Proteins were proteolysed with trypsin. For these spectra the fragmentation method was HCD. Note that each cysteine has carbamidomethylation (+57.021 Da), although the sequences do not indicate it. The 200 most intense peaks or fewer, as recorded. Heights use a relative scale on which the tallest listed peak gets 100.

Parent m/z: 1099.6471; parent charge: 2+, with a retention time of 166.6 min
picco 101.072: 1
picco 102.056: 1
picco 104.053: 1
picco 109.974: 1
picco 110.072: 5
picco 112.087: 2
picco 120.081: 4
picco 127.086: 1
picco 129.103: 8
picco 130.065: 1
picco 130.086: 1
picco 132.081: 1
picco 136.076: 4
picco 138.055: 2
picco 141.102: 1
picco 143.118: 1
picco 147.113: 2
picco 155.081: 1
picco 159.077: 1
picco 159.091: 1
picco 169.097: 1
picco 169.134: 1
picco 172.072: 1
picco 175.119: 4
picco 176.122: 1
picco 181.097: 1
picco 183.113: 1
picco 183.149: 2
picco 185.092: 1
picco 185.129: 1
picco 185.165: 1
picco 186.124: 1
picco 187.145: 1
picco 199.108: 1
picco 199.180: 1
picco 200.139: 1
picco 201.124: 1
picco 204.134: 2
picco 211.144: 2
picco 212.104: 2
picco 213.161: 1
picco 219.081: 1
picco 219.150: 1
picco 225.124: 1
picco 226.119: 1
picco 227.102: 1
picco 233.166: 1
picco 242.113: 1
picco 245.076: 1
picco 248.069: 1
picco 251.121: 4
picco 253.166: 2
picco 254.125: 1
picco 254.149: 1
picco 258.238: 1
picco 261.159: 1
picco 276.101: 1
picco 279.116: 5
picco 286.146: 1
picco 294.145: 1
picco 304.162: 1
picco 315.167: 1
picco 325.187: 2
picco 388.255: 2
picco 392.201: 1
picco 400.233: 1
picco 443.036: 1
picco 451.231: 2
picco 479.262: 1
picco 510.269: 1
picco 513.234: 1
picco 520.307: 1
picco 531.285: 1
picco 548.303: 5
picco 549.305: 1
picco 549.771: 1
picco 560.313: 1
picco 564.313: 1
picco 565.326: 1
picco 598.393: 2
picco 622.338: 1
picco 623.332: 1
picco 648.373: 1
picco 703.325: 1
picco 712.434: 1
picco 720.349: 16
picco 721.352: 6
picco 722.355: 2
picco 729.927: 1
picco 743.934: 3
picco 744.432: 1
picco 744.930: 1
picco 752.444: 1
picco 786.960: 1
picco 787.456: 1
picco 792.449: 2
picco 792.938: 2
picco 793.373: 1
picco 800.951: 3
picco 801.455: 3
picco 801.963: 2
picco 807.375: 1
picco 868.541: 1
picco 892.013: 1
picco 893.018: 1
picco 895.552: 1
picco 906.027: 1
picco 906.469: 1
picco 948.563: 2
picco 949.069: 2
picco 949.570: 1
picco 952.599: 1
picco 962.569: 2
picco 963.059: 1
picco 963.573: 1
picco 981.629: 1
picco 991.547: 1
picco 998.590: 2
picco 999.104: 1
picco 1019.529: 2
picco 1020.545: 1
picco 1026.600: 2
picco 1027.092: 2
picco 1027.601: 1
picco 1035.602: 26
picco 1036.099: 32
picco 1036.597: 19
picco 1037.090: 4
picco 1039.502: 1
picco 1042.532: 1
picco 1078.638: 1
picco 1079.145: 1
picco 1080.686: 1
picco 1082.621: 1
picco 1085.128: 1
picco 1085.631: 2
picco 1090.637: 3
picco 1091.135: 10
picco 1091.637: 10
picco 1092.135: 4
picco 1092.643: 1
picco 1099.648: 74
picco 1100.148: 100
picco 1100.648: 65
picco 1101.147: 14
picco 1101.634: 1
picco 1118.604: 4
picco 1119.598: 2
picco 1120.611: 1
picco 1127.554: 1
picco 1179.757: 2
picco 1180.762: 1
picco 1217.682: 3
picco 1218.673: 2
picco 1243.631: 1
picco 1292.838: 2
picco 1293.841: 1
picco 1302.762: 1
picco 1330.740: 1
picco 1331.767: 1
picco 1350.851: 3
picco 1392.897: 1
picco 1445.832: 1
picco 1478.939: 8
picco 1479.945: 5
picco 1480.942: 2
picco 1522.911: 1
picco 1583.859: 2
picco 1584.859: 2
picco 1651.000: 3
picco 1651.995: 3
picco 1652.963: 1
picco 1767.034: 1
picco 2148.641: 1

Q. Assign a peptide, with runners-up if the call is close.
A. MFLRGDSVIVVLRNPLIAGK
Reliability: 99%

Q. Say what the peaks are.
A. 147.113: y_1; 204.134: y_2; 388.255: y_4; 598.393: y_6; 712.434: y_7; 868.541: y_8; 981.629: y_9; 1080.686: y_10; 1179.757: y_11; 1292.838: y_12; 1478.939: y_14; 1651.000: y_16; 279.116: b_2; 392.201: b_3; 548.303: b_4; 720.349: b_6; 807.375: b_7; 1019.529: b_9; 1118.604: b_10; 1217.682: b_11; 1330.740: b_12; 743.934: b_13^2; 800.951: b_14^2; 906.027: b_16^2; 962.569: b_17^2; 1026.600: b_19^2; 129.103: y_1-H2O; 130.086: y_1-NH3; 186.124: y_2-H2O; 895.552: y_17-NH3^2; 531.285: b_4-NH3; 703.325: b_6-NH3; 1583.859: b_14-NH3; 792.449: b_14-NH3^2; 251.121: a_2; 520.307: a_4; 991.547: a_9; 1302.762: a_12; 1090.637: parent-H2O^2; 1091.135: parent-NH3^2; 1099.648: parent^2; 183.149: int(PL-CO); 185.129: int(IA); 185.165: int(VI-CO); 211.144: int(PL); 212.104: int(NP); 213.161: int(VI); 233.166: int(FL-CO); 261.159: int(FL); 325.187: int(NPL); 104.053: M immonium; 112.087: R-NH3 immonium; 120.081: F immonium; 549.305: b_4 13C; 721.352: b_6 13C; 722.355: b_6 13C2; 744.432: b_13^2 13C; 744.930: b_13^2 13C2; 801.455: b_14^2 13C; 801.963: b_14^2 13C2; 1091.637: parent-NH3^2 13C; 1092.135: parent-NH3^2 13C2; 1092.643: parent-NH3^2 13C3; 1100.148: parent^2 13C; 1100.648: parent^2 13C2; 1101.147: parent^2 13C3; 1119.598: b_10 13C; 1120.611: b_10 13C2; 1180.762: y_11 13C; 1293.841: y_12 13C; 1479.945: y_14 13C; 1480.942: y_14 13C2; 1584.859: b_14-NH3 13C; 1651.995: y_16 13C

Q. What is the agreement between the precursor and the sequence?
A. Compared with the calculated m/z (1099.6457), the error amounts to +1.2 ppm.

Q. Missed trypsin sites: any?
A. 2 found, after R4 and R13.

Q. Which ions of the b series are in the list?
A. b2, b3, b4, b6, b7, b9, b10, b11, b12, b13, b14, b16, b17 and b19.

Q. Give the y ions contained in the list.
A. y1, y2, y4, y6, y7, y8, y9, y10, y11, y12, y14 and y16.